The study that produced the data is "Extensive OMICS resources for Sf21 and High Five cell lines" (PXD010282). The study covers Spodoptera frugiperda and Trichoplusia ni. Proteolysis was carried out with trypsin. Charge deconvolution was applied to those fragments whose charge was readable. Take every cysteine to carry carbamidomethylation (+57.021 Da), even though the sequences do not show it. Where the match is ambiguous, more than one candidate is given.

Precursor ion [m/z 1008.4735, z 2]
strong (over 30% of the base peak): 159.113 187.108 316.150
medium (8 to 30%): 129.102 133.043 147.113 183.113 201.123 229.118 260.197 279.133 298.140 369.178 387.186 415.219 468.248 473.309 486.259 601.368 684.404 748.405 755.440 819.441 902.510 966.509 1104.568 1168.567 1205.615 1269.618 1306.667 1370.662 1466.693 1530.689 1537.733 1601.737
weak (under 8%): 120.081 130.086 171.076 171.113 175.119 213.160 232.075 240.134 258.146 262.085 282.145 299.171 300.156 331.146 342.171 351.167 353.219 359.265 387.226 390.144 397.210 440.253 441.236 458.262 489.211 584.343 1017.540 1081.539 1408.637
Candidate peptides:
1) SVEVACTTSDFAM[Oxidation]QNVLK (confidence 0.99)
Modified residues: oxidation on M13 | Molecular formula: C84H138N22O31S2 | Calculated monoisotopic mass: 2014.9340 Da | Mass error: -0.8 ppm | Bonds covered: 16 of 17 | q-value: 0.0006 | From protein: RNA-binding protein NOB1 (LOC118274296, A0A2H1VJX2) | Residues: 249-266 | Taxon: Spodoptera frugiperda | Neutral mass: 2014.932 Da
Fragment annotation: b3 (316.150) | b2 (187.108) | a2 (159.113) | b4 (415.219) | internal VE (229.118) | y2 (260.197) | y10 (1168.567) | y14-CH4SO (1537.733) | y12-CH4SO (1306.667) | internal VE-CO (201.123) | y11 (1269.618) | y10-CH4SO (1104.568) | y1 (147.113) | y4 (473.309) | y12 (1370.662) | y11-CH4SO (1205.615) | y8-CH4SO (902.510) | C(cam) immonium (133.043) | y7 (819.441) | y13-CH4SO (1466.693) | y13 (1530.689) | y6 (748.405) | y1-H2O (129.102) | y5 (601.368) | y6-CH4SO (684.404) | y8 (966.509) | b5-H2O (468.248) | y14 (1601.737) | b5 (486.259) | b3-H2O (298.140) | y7-CH4SO (755.440) | b4-H2O (397.210) | internal EVA-H2O (282.145) | internal AC (232.075) | y9-CH4SO (1017.540) | y9 (1081.539) | a4 (387.226) | internal EVA (300.156) | y1-NH3 (130.086) | y3 (359.265) | internal VL (213.160) | y5-NH3 (584.343) | a5 (458.262) | internal VAC (331.146) | internal VA (171.113) | F immonium (120.081) | internal CT (262.085) | internal M[Oxidation]QN (390.144) | internal M[Oxidation]QNV (489.211)